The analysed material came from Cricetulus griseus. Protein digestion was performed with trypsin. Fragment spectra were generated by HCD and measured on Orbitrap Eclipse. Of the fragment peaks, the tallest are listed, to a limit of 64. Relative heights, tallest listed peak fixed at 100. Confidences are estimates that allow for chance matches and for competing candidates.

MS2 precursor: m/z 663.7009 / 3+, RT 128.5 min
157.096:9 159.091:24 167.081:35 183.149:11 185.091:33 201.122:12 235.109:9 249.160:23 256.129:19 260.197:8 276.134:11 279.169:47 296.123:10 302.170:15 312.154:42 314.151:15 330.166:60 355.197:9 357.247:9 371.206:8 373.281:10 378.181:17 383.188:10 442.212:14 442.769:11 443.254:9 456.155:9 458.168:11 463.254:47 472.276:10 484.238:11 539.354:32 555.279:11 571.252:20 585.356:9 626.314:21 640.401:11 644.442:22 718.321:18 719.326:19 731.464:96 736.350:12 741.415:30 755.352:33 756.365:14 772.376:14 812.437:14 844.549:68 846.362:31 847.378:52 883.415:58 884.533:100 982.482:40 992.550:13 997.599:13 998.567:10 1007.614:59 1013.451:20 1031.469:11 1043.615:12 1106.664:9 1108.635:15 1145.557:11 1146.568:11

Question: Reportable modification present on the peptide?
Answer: The answer is no.

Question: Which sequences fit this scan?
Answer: APAVDTAEQVYISSLALLK - high, 99%

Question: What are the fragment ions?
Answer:
m/z 731.464: y7
m/z 844.549: y8
m/z 1007.614: y9
m/z 883.415: b9
m/z 463.254: internal VYIS
m/z 982.482: b10
m/z 755.352: b8
m/z 626.314: b7
m/z 1146.568: b11+i
m/z 555.279: b6
m/z 1145.557: b11
m/z 484.238: internal PAVDT
m/z 373.281: y3
m/z 260.197: y2

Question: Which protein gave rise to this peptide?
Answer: 26S proteasome non-ATPase regulatory subunit 14 (Psmd14, G3I179), residues 22 to 40.

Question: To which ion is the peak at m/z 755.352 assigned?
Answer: The peak at m/z 755.352 is the ion b8, which here means the first 8 residues (APAVDTAE), charge 1+.

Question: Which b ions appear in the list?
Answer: b6, b7, b8, b9, b10 and b11.

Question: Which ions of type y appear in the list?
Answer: y2, y3, y7, y8 and y9.